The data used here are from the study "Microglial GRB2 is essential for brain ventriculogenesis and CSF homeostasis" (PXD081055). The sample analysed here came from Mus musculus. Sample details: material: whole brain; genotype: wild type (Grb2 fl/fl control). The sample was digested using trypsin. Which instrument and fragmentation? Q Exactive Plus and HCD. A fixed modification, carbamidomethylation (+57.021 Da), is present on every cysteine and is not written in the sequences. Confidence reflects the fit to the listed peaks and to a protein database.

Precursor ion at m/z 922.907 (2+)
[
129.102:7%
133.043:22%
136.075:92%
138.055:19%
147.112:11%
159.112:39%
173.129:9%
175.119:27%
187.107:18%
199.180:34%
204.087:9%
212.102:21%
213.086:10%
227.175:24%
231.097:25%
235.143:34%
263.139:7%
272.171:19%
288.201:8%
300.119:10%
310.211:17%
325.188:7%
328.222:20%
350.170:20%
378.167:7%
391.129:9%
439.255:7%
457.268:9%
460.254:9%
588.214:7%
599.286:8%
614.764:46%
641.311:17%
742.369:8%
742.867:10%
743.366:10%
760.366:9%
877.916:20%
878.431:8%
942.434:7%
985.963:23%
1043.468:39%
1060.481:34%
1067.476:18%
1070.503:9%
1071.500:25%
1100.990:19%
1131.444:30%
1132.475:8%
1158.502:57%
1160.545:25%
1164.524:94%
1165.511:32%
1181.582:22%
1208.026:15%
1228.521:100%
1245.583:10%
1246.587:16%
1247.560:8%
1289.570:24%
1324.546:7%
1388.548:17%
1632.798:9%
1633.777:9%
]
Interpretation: LLTECPPMM(ox)DTEYTK - 55%; LLTECPPM(ox)MDTEYTK - 45%
Protein: Exportin-2 (Cse1l, Q9ERK4) | Position in protein: 849-863 | Organism: Mus musculus
Interpreted peaks (top candidate):
[
129.102:7% <y1-H2O>
133.043:22% <imm(C(cam))>
136.075:92% <imm(Y)>
138.055:19% <n/a>
147.112:11% <y1>
159.112:39% <n/a>
173.129:9% <n/a>
175.119:27% <n/a>
187.107:18% <n/a>
199.180:34% <a2>
204.087:9% <n/a>
212.102:21% <n/a>
213.086:10% <n/a>
227.175:24% <b2>
231.097:25% <n/a>
235.143:34% <n/a>
263.139:7% <n/a>
272.171:19% <n/a>
288.201:8% <n/a>
300.119:10% <n/a>
310.211:17% <b3-H2O>
325.188:7% <n/a>
328.222:20% <b3>
350.170:20% <n/a>
378.167:7% <n/a>
391.129:9% <int(TEC)>
439.255:7% <b4-H2O>
457.268:9% <b4>
460.254:9% <n/a>
588.214:7% <int(PPMM(ox)D)>
599.286:8% <b5-H2O>
614.764:46% <y10++>
641.311:17% <y5>
742.369:8% <n/a>
742.867:10% <n/a>
743.366:10% <n/a>
760.366:9% <n/a>
877.916:20% <n/a>
878.431:8% <n/a>
942.434:7% <b8>
985.963:23% <n/a>
1043.468:39% <n/a>
1060.481:34% <n/a>
1067.476:18% <n/a>
1070.503:9% <n/a>
1071.500:25% <n/a>
1100.990:19% <n/a>
1131.444:30% <n/a>
1132.475:8% <n/a>
1158.502:57% <n/a>
1160.545:25% <n/a>
1164.524:94% <y10-CH4SO>
1165.511:32% <n/a>
1181.582:22% <n/a>
1208.026:15% <n/a>
1228.521:100% <y10>
1245.583:10% <n/a>
1246.587:16% <n/a>
1247.560:8% <n/a>
1289.570:24% <n/a>
1324.546:7% <y11-CH4SO>
1388.548:17% <y11>
1632.798:9% <n/a>
1633.777:9% <n/a>
]